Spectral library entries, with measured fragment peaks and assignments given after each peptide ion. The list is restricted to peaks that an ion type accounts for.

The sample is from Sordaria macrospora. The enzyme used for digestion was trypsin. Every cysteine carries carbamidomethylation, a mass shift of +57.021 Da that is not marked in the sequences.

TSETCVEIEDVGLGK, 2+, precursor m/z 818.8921
(129.102, 11) <y1-H2O>
(133.043, 5) <immonium C(cam)>
(147.113, 6) <y1>
(161.092, 13) <a2>
(171.076, 21) <b2-H2O>
(186.124, 6) <y2-H2O>
(189.087, 20) <b2>
(199.071, 6) <SE-H2O internal>
(203.103, 4) <ET-CO internal>
(204.134, 26) <y2>
(213.087, 7) <ET-H2O internal>
(217.082, 5) <SE internal>
(231.097, 6) <ET internal>
(232.111, 6) <CV-CO internal>
(260.106, 5) <CV internal>
(262.085, 12) <TC internal>
(272.124, 4) <DVG internal>
(300.118, 29) <b3-H2O>
(317.218, 9) <y3>
(318.128, 16) <b3>
(361.152, 6) <TCV internal>
(374.239, 50) <y4>
(389.149, 6) <CVE internal>
(401.165, 17) <b4-H2O>
(419.176, 10) <b4>
(473.307, 33) <y5>
(490.197, 5) <ETCV internal>
(561.199, 8) <b5-H2O>
(579.207, 5) <b5>
(588.334, 25) <y6>
(660.258, 6) <b6-H2O>
(699.368, 6) <y7-H2O>
(717.377, 42) <y7>
(809.883, 4) <p-H2O++>
(830.461, 50) <y8>
(941.493, 18) <y9-H2O>
(959.502, 100) <y9>
(1058.569, 68) <y10>
(1201.565, 5) <y11-NH3>
(1218.601, 47) <y11>
(1319.648, 37) <y12>
(1448.682, 5) <y13>
Estimated confidence: 99%